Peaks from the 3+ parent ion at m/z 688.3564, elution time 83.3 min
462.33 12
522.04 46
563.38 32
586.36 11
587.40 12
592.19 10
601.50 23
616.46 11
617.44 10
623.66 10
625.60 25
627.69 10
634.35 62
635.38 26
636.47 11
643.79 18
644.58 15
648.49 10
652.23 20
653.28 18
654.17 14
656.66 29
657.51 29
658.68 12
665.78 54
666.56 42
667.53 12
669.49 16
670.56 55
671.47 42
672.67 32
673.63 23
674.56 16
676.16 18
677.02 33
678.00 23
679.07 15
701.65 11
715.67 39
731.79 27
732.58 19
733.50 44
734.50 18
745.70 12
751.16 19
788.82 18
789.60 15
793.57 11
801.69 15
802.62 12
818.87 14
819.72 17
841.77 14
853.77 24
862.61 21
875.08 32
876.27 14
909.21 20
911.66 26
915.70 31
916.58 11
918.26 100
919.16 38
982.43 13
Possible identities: {"VEEESITKGDLEVATVSEK": 0.90}
PTMs: none
Elemental formula: C87H147N21O36
Calculated mass: 2062.0318 Da
Mass error: +7.6 ppm
Intensity explained: 34%
Bonds covered: 8 of 18
Protein: Isoform 3 of CAP-Gly domain-containing linker protein 1 (CLIP1, P30622-2)
Protein positions: 445-463
Protein's organism: Homo sapiens
Precursor neutral mass: 2062.047 Da
Marked peaks: 918.26 is y17 2+, 634.35 is y6, 665.78 is b12 2+, 733.50 is y7, 715.67 is b13 2+, 563.38 is y5, 635.38 is y6 13C, 853.77 is y16 2+, 601.50 is b11 2+, 862.61 is y8, 751.16 is b14 2+, 734.50 is y7 13C, 801.69 is b15 2+, 462.33 is y4, 745.70 is y14 2+

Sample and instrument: Source organism: Homo sapiens. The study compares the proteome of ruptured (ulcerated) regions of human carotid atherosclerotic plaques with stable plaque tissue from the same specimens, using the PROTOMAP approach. Sample conditions: material: carotid atherosclerotic plaque tissue; clinical group: carotid atherosclerosis; method: SDS-PAGE in-gel tryptic digest, label-free LC-MS/MS; fraction: gel band 2. Cleavage enzyme: trypsin. These are CID spectra. The fragment scans are low resolution (about ±0.5 m/z).